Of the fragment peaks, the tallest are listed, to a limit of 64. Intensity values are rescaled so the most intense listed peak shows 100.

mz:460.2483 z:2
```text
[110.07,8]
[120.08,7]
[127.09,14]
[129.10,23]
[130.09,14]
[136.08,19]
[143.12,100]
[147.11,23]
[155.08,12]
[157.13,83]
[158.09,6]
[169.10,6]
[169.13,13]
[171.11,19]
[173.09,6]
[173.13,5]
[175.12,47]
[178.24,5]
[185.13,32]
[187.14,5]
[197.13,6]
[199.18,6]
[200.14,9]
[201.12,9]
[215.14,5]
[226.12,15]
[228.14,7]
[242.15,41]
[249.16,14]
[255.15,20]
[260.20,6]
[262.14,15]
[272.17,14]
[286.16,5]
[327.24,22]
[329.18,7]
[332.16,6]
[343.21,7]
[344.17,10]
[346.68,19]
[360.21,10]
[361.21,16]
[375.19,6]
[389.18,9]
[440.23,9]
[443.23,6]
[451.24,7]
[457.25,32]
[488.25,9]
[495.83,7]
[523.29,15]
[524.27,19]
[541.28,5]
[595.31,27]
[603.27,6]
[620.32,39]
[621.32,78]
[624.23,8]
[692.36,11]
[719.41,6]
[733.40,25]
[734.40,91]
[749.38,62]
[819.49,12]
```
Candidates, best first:
1. GIGPAYVDK (very high)
PTMs: none
Formula: C42H66N10O13
Calculated monoisotopic mass: 918.4811 Da
Matched intensity: 36%
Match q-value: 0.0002
Residues whose order the peaks leave open: G1-I2
Ion assignments:
129.10: y1-H2O
130.09: y1-NH3
136.08: imm(Y)
143.12: a2
147.11: y1
171.11: b2
200.14: a3
226.12: int(GPA)
228.14: b3
262.14: y2
332.16: int(PAY)
346.68: y6++
361.21: y3
375.19: y7++
389.18: int(GPAY)
451.24: precursor-H2O++
524.27: y4
541.28: b6-H2O
595.31: y5
692.36: y6
749.38: y7
Likely co-fragmented peptide: AIIYNAPR/2 at m/z 459.26, with y1 175.12, b2 185.13, y2 272.17, y3 343.21, y4 457.25, y5 620.32, y6 733.40

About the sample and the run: Origin (species): Moorella thermoacetica ATCC 39073. Experimental condition: strain: ATCC 39073. Proteins were proteolysed with trypsin. Spectra were recorded on Orbitrap Fusion Lumos using HCD fragmentation.